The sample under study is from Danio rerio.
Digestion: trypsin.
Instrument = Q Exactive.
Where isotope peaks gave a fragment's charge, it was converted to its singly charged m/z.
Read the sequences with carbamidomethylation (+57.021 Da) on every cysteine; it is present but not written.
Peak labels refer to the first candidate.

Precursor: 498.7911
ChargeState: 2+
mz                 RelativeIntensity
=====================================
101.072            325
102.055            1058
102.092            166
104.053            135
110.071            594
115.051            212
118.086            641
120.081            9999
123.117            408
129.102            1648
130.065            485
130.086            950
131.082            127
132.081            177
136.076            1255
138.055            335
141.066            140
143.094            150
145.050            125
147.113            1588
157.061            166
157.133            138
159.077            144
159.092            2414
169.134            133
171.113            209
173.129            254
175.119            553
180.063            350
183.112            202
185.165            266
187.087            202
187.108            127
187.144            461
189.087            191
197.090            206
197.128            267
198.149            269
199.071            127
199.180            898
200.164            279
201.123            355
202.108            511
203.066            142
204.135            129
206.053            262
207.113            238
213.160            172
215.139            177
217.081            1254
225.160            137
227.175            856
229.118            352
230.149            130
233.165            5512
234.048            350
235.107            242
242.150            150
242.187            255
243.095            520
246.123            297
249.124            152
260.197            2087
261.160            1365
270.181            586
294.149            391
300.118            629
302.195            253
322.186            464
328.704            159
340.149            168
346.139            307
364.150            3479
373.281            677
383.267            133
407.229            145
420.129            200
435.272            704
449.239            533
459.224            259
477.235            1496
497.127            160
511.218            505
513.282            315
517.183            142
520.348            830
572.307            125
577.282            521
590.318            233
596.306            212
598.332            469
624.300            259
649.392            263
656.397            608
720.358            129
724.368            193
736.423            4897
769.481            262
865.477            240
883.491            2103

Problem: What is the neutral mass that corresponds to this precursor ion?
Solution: 995.568 Da. Working: subtract the proton mass 1.00728 from the m/z, then multiply by 2.

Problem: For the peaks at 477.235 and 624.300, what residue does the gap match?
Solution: A residue mass of 147.068, that of phenylalanine (F), matches the observed gap of 147.065.

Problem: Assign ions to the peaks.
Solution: 147.113: y1, 260.197: y2, 373.281: y3, 520.348: y4, 649.392: y5, 736.423: y6, 883.491: y7, 261.160: b2, 477.235: b4, 624.300: b5, 129.102: y1-H2O, 130.086: y1-NH3, 242.187: y2-H2O, 865.477: y7-H2O, 459.224: b4-H2O, 233.165: a2, 449.239: a4, 596.306: a5, 189.087: internal-SE-CO, 199.071: internal-SE-H2O, 199.180: internal-IL-CO, 207.113: internal-FS-CO, 217.081: internal-SE, 227.175: internal-IL, 235.107: internal-FS, 346.139: internal-FSE-H2O, 364.150: internal-FSE, 511.218: internal-FSEF, 102.055: imm. E, 120.081: imm. F

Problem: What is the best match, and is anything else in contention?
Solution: LFSEFILK, 99%

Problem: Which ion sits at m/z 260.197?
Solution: Ion y2 is the peak at m/z 260.197: the last 2 residues (LK), charge 1+.

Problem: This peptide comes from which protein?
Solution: Dedicator of cytokinesis protein 1 isoform X1 (dock1, A0AC58GW59), residues 836 to 843.

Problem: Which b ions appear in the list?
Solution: b2, b4 and b5.